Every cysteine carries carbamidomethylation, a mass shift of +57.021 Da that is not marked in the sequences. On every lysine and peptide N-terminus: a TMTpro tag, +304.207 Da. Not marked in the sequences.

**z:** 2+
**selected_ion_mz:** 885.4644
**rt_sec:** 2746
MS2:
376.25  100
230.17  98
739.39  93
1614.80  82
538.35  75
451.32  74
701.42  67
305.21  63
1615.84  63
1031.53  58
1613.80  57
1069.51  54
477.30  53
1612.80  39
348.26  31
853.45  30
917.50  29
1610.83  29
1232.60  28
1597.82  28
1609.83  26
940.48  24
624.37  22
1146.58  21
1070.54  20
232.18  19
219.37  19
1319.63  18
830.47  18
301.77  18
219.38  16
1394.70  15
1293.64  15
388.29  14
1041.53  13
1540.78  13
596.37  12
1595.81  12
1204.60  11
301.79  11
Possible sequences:
- ATFDNSEYSK (firm, 99%)
Mods: only the fixed ones
Chemical formula: C66[13C]14H122N14[15N]4O26
Calculated mass: 1768.9129 Da
Mass error: +0.8 ppm
Intensity explained: 60%
Bond coverage: 9 of 9
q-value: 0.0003
Residues the ladder does not order: none
Ion assignments: b1 at 376.25 | b4 at 739.39 | y2 at 538.35 | y1 at 451.32 | y3 at 701.42 | intact tag at 305.21 | y6 at 1031.53 | b7 at 1069.51 | b2 at 477.30 | a1 at 348.26 | b5 at 853.45 | y5 at 917.50 | b6 at 940.48 | b3 at 624.37 | y7 at 1146.58 | b9 at 1319.63 | y4 at 830.47 | y9 at 1394.70 | y8 at 1293.64 | a7 at 1041.53 | a3 at 596.37

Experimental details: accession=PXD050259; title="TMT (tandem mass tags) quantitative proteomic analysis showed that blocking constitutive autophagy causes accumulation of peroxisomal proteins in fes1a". The biological material was derived from Arabidopsis thaliana. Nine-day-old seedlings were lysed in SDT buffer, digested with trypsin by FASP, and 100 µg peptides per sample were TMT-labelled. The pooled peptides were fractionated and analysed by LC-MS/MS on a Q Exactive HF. Sample details: material: seedlings; medium: MS solid medium. Digestion of the proteins employed trypsin. Recorded with HCD fragmentation (instrument: Q Exactive HF).